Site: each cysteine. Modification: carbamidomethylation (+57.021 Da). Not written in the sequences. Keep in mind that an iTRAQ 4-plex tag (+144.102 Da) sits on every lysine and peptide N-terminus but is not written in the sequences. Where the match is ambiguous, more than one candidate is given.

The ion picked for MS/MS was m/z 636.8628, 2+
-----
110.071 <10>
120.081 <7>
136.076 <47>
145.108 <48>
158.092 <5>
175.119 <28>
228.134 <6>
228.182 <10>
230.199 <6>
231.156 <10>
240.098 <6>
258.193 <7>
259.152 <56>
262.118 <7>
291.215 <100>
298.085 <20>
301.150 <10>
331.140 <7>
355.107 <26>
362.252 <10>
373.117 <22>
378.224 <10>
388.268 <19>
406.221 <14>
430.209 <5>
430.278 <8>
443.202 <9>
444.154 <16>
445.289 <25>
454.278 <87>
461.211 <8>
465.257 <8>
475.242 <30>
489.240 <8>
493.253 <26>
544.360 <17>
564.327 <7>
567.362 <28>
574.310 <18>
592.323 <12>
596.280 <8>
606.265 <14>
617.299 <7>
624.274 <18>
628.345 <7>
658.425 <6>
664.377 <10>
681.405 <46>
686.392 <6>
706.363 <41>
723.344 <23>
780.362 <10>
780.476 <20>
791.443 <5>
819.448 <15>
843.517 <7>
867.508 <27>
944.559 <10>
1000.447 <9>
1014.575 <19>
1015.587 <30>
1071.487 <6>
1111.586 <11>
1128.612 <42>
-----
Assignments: F immonium (120.08); Y immonium (136.08); tag ion (145.11); int. NL (228.13); a1 (231.16); b1 (259.15); y1 (291.22); int. SVN (301.15); a2 (378.22); b2 (406.22); y2 (454.28); a3 (465.26); b3-18 (475.24); b3 (493.25); a4 (564.33); y3 (567.36); b4-18 (574.31); b4 (592.32); prec-17^2+ (628.35); y4-17 (664.38); y4 (681.41); b5 (706.36); y5 (780.48); b6 (819.45); y6 (867.51); y7 (1014.58)
Sequences that fit:
1. NFSVNLYK - 0.99
Theoretical neutral mass: 1271.7118 Da
Share of listed intensity explained: 59%
Cleavages seen: 7 of 7
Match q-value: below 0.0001

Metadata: This one is from Mus musculus. Sample details: material: sperm; itraq mix: Cmtm4 knockout and wild type. Proteins were subjected to digestion with trypsin. The instrument in this experiment was Q Exactive.